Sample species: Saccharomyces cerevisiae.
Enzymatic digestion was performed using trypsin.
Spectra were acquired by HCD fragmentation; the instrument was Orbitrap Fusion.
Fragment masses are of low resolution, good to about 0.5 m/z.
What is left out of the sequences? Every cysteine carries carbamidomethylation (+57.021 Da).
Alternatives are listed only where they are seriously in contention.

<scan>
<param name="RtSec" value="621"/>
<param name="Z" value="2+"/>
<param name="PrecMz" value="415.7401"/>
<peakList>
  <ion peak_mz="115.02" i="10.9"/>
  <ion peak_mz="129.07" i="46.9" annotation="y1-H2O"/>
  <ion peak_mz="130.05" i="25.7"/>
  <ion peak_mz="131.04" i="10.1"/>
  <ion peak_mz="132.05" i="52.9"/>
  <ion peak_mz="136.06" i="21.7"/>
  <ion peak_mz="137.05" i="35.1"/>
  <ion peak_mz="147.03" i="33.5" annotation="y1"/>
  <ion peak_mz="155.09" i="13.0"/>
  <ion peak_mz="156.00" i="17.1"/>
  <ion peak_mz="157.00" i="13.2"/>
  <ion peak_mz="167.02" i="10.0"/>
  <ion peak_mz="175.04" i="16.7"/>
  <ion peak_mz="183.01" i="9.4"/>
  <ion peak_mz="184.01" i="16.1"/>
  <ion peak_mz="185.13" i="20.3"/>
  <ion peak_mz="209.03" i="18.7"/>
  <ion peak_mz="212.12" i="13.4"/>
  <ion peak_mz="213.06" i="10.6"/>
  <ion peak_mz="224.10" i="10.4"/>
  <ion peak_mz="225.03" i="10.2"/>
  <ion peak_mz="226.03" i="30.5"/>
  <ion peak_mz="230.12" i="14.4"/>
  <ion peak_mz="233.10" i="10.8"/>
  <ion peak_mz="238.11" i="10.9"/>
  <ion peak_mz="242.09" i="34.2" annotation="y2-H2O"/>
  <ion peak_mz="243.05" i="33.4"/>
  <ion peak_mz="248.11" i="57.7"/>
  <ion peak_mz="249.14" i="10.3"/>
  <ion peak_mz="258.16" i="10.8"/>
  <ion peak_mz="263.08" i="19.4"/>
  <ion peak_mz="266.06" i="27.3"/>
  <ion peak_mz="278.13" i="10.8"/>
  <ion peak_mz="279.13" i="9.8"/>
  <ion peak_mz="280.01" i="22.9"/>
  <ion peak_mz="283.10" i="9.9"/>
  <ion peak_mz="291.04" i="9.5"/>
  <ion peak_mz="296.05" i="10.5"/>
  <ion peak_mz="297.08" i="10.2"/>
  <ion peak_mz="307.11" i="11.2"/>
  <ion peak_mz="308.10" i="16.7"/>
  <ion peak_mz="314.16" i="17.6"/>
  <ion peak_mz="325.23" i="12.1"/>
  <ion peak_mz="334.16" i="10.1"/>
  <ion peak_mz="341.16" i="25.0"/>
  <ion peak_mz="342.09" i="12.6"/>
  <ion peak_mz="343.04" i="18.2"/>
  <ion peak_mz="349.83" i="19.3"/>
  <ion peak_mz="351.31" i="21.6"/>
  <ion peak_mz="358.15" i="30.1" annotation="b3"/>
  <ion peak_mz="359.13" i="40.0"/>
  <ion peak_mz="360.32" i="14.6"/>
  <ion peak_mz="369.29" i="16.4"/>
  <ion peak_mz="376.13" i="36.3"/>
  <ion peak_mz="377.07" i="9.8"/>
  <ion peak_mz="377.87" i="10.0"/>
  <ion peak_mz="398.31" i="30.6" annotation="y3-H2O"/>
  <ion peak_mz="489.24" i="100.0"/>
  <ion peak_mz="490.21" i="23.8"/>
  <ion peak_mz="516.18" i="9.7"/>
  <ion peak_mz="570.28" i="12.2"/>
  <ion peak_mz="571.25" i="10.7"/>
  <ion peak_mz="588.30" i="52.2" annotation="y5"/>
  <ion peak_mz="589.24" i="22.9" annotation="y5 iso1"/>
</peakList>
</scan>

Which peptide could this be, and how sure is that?
* EIDGRLK (90%)

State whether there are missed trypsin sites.
Count: 1. Location: after R5.

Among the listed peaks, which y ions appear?
y1 and y5.

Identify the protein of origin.
Structural maintenance of chromosomes protein 6 (SMC6, Q12749), residues 732 to 738.

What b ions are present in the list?
b3.